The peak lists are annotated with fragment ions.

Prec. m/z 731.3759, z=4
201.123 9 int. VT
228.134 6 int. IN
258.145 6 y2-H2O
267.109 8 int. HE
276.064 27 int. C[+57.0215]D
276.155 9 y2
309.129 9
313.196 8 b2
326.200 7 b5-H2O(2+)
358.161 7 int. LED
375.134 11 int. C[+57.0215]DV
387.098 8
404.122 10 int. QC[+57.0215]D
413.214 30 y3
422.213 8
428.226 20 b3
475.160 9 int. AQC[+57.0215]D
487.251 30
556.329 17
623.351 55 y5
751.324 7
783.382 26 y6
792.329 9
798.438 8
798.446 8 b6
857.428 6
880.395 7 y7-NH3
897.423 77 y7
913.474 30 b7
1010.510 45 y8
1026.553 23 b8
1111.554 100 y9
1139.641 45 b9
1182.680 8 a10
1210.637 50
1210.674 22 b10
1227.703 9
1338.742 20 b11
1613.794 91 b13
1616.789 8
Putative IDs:
1) [+57.0215]-RVDKLEDLLAQC[+57.0215]DVVTINC[+57.0215]PLHEK [leaning, 75%]
2) none of these [doubtful, 25%]

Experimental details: Organism: Verticillium dahliae JR2. Sample details: strain: JR2; material: mycelium; medium: potato dextrose medium; time: 5 days growth; extract: GFP-Trap pull-down eluate. The proteins had been digested by trypsin. The spectra were recorded on Q Exactive HF. Multiply charged fragments may be listed at their singly charged m/z, since the data were charge-deconvoluted.